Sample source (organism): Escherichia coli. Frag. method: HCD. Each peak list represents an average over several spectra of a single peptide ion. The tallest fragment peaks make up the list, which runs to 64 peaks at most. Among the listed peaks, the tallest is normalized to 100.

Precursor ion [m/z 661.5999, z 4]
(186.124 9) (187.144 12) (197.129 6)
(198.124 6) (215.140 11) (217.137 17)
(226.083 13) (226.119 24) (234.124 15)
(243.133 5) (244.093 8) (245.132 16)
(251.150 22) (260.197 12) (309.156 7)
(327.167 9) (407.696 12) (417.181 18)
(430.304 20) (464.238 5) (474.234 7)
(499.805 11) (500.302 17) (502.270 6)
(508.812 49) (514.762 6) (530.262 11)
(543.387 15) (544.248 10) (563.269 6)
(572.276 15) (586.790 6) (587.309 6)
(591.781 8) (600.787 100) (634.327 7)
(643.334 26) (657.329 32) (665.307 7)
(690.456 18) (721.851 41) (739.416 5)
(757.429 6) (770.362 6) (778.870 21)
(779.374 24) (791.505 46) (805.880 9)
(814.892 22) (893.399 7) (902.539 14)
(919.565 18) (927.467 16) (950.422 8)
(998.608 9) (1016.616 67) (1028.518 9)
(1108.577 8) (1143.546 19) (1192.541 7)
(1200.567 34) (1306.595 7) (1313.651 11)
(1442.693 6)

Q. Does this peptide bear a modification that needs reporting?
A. The answer is no.

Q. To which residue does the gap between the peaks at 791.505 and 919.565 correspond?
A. A gap of 128.060 fits glutamine (Q), residue mass 128.059.

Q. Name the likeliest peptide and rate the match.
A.
1. IHYREDITDGLENAPQTFIGLLK - 99%

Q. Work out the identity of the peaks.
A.
ion	m/z
b10++	600.787
y9	1016.616
y9++	508.812
y7	791.505
b12++	721.851
b10	1200.567
b11++	657.329
b13++ M+1	779.374
PQ internal	226.119
b2	251.150
b13++	778.870
y4	430.304
b9	1143.546
y8	919.565
y6	690.456
y9-NH3++	500.302
b7	927.467
b9++	572.276
y5	543.387
y8-NH3	902.539
EN-H2O internal	226.083
y3++	187.144
b6++	407.696
y2	260.197
b11	1313.651
IT internal	215.140
y9-H2O++	499.805
PQT internal	327.167
y9-H2O	998.608
b8	1028.518
b14-NH3++	805.880
EN internal	244.093
b10-H2O++	591.781
PQTF internal	474.234
PQT-H2O internal	309.156
IT-H2O internal	197.129
b13-NH3++	770.362
b8++	514.762
b12	1442.693
PQ-CO internal	198.124
b9-H2O++	563.269
LE internal	243.133
b7++	464.238

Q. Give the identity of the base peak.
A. m/z 600.787 = b10++; the first 10 residues (IHYREDITDG), charge 2+.

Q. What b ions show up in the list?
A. b2, b6, b7, b8, b9, b10, b11, b12 and b13.

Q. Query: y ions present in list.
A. y2, y3, y4, y5, y6, y7, y8 and y9.